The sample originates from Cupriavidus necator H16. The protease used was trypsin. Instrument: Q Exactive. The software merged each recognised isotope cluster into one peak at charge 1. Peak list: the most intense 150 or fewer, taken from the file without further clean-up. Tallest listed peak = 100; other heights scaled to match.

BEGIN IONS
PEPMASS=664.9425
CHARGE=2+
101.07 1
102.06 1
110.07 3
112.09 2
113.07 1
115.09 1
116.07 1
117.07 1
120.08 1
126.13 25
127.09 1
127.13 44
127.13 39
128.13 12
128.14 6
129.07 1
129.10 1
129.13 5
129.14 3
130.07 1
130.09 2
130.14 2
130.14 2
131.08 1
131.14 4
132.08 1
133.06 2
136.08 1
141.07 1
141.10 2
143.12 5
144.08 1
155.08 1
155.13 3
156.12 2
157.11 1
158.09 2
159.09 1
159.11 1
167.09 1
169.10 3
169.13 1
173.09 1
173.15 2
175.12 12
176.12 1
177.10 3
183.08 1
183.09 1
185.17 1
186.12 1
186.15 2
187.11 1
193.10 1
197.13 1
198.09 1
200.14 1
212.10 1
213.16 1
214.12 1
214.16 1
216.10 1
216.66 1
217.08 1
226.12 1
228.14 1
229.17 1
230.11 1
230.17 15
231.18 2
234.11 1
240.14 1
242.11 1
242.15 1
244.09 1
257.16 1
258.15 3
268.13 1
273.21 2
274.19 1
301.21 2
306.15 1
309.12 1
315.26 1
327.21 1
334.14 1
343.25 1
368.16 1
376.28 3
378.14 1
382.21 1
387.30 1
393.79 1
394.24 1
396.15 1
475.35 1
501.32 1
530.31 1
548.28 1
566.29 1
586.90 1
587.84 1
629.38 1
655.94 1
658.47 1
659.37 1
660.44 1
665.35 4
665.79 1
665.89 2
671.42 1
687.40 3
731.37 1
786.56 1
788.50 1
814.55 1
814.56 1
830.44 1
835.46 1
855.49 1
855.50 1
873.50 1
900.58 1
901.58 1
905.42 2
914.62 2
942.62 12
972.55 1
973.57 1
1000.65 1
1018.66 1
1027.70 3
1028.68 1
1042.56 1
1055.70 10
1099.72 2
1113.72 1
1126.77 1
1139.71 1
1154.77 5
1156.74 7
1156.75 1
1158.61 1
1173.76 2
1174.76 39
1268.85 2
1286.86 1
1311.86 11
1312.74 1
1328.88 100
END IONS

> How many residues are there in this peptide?
8 amino acid residues.

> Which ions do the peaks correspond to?
y1: 175.12
y2: 274.19
y6: 671.42
y7: 1028.68
b1: 301.21
b2: 658.47
b4: 814.56
b5: 942.62
b6: 1055.70
b7: 1154.77
y1-18: 157.11
y1-17: 158.09
y2-17: 257.16
a1: 273.21
a4: 786.56
a5: 914.62
a6: 1027.70
a7: 1126.77
prec-18^2: 655.94
prec: 1328.88
Q immonium: 101.07
R-17 immonium: 112.09
whole tag: 230.17
reporter: 126.13
reporter: 127.13
reporter: 127.13
reporter: 128.13
reporter: 128.14
reporter: 129.13
reporter: 129.14
reporter: 130.14
reporter: 130.14
reporter: 131.14
y1 isotope: 176.12
whole tag isotope: 231.18

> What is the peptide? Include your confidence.
[TMT6plex]-AK[TMT6plex]GVQIVR, 95%

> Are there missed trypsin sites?
1, after K2.

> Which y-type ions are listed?
y1, y2, y6 and y7.

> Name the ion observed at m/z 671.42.
What appears at m/z 671.42 is y6, namely the last 6 residues (GVQIVR), charge 1+.